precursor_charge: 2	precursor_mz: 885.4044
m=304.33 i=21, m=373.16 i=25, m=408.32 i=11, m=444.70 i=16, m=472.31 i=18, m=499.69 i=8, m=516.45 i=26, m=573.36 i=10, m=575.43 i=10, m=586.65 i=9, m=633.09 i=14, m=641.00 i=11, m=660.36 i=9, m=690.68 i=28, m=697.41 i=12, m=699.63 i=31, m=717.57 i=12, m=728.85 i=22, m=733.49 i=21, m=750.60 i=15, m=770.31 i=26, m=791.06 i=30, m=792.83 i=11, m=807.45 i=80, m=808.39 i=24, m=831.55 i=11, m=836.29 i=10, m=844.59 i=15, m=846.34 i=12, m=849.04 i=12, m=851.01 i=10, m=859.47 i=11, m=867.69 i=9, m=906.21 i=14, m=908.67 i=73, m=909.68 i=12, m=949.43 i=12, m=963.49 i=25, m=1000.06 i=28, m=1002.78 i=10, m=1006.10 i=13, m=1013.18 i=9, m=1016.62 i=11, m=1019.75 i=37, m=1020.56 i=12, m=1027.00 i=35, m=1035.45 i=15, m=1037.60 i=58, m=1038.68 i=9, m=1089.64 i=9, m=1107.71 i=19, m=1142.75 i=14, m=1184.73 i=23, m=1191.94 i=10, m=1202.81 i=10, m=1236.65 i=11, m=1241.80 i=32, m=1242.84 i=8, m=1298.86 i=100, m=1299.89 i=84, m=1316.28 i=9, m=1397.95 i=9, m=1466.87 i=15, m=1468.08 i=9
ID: DAADVGGFETGSM(ox)VLER
Confidence: very strong, 99%
Modified residues: oxidation on M13; Molecular formula: C73H116N20O29S; Calculated monoisotopic mass: 1768.7938 Da; Taxon: Haloferax volcanii; Residues whose order the peaks leave open: D1-A2, A3-D4, V14-L15, E16-R17
Peak assignments:
m=304.33 i=21 y2, m=373.16 i=25 b4, m=408.32 i=11 unknown, m=444.70 i=16 unknown, m=472.31 i=18 b5, m=499.69 i=8 unknown, m=516.45 i=26 y4, m=573.36 i=10 unknown, m=575.43 i=10 unknown, m=586.65 i=9 unknown, m=633.09 i=14 unknown, m=641.00 i=11 unknown, m=660.36 i=9 unknown, m=690.68 i=28 unknown, m=697.41 i=12 unknown, m=699.63 i=31 y13^2, m=717.57 i=12 unknown, m=728.85 i=22 unknown, m=733.49 i=21 b8, m=750.60 i=15 y6, m=770.31 i=26 unknown, m=791.06 i=30 unknown, m=792.83 i=11 y15^2, m=807.45 i=80 y7, m=808.39 i=24 y7 M+1, m=831.55 i=11 unknown, m=836.29 i=10 unknown, m=844.59 i=15 b9-18, m=846.34 i=12 unknown, m=849.04 i=12 unknown, m=851.01 i=10 unknown, m=859.47 i=11 unknown, m=867.69 i=9 unknown, m=906.21 i=14 unknown, m=908.67 i=73 y8, m=909.68 i=12 y8 M+1, m=949.43 i=12 unknown, m=963.49 i=25 b10, m=1000.06 i=28 unknown, m=1002.78 i=10 unknown, m=1006.10 i=13 unknown, m=1013.18 i=9 unknown, m=1016.62 i=11 unknown, m=1019.75 i=37 unknown, m=1020.56 i=12 unknown, m=1027.00 i=35 unknown, m=1035.45 i=15 unknown, m=1037.60 i=58 y9, m=1038.68 i=9 y9 M+1, m=1089.64 i=9 b12-18, m=1107.71 i=19 b12, m=1142.75 i=14 unknown, m=1184.73 i=23 y10, m=1191.94 i=10 unknown, m=1202.81 i=10 unknown, m=1236.65 i=11 b13-18, m=1241.80 i=32 y11, m=1242.84 i=8 y11 M+1, m=1298.86 i=100 y12, m=1299.89 i=84 y12 M+1, m=1316.28 i=9 unknown, m=1397.95 i=9 y13, m=1466.87 i=15 b15, m=1468.08 i=9 unknown

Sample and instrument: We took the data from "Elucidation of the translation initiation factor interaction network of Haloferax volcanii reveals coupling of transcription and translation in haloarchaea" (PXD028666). Derived from Haloferax volcanii. The sample: material: cytoplasmic extract, nickel affinity eluate; extract: His6-tag co-affinity isolation, tryptic digest. enzyme=trypsin. How were the spectra acquired? On LTQ Orbitrap Velos, using CID. The fragment scans are low resolution (about ±0.5 m/z).